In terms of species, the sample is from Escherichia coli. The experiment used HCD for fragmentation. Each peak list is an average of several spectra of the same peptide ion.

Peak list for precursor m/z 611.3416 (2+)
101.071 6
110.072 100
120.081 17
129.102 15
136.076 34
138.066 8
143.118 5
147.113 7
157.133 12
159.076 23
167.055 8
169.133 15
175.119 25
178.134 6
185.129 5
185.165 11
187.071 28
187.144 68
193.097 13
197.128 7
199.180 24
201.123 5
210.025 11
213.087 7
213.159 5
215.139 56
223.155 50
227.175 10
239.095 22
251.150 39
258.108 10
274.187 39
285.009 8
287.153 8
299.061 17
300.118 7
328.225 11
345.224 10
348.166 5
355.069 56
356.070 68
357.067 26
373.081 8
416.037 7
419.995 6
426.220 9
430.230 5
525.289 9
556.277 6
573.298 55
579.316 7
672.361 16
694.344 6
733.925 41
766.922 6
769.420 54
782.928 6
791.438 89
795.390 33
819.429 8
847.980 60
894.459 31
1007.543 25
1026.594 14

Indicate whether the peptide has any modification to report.
Negative.

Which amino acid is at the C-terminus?
The residue is lysine (K).

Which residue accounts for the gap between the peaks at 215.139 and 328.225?
The difference is 113.086, which corresponds to leucine or isoleucine (L/I), residue mass 113.084.

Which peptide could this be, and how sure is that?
{"TLIVTDSMLTK": "99%"}

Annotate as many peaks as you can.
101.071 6 n/a
110.072 100 n/a
120.081 17 n/a
129.102 15 y1-H2O+
136.076 34 n/a
138.066 8 n/a
143.118 5 n/a
147.113 7 y1+
157.133 12 n/a
159.076 23 n/a
167.055 8 n/a
169.133 15 n/a
175.119 25 n/a
178.134 6 n/a
185.129 5 n/a
185.165 11 n/a
187.071 28 n/a
187.144 68 a2+
193.097 13 n/a
197.128 7 b2-H2O+
199.180 24 n/a
201.123 5 n/a
210.025 11 n/a
213.087 7 n/a
213.159 5 n/a
215.139 56 b2+
223.155 50 n/a
227.175 10 n/a
239.095 22 n/a
251.150 39 n/a
258.108 10 n/a
274.187 39 n/a
285.009 8 n/a
287.153 8 n/a
299.061 17 n/a
300.118 7 n/a
328.225 11 b3+
345.224 10 n/a
348.166 5 n/a
355.069 56 n/a
356.070 68 n/a
357.067 26 n/a
373.081 8 n/a
416.037 7 n/a
419.995 6 n/a
426.220 9 n/a
430.230 5 n/a
525.289 9 n/a
556.277 6 n/a
573.298 55 n/a
579.316 7 y5+
672.361 16 n/a
694.344 6 y6+
733.925 41 n/a
766.922 6 n/a
769.420 54 n/a
782.928 6 n/a
791.438 89 n/a
795.390 33 y7+
819.429 8 n/a
847.980 60 n/a
894.459 31 y8+
1007.543 25 y9+
1026.594 14 n/a

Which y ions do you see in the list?
y1, y5, y6, y7, y8 and y9.

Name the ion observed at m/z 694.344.
Identity of m/z 694.344: y6+ - the last 6 residues (DSMLTK), charge 1+.